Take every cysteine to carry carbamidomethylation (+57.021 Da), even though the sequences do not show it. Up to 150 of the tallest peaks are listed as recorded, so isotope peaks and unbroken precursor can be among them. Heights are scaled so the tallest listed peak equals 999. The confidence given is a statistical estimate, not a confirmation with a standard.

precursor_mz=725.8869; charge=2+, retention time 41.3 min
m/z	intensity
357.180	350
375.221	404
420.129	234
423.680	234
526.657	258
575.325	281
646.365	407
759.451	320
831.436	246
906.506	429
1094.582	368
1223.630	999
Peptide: LNESTFIASLMPK, toss-up; alternatively LNESTFLASLMPK, toss-up
Mass alone cannot separate the I and L versions.
Fragment assignments, taking the likeliest candidate:
  575.325 y5
  646.365 y6
  759.451 y7
  906.506 y8
  1094.582 y10
  1223.630 y11
  357.180 b3

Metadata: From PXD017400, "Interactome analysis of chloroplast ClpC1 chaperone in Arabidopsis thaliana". Sample from Arabidopsis thaliana. The sample: material: rosette leaf, StrepTactin affinity eluate. Proteins were cut into peptides with trypsin. Spectra were acquired on Q Exactive.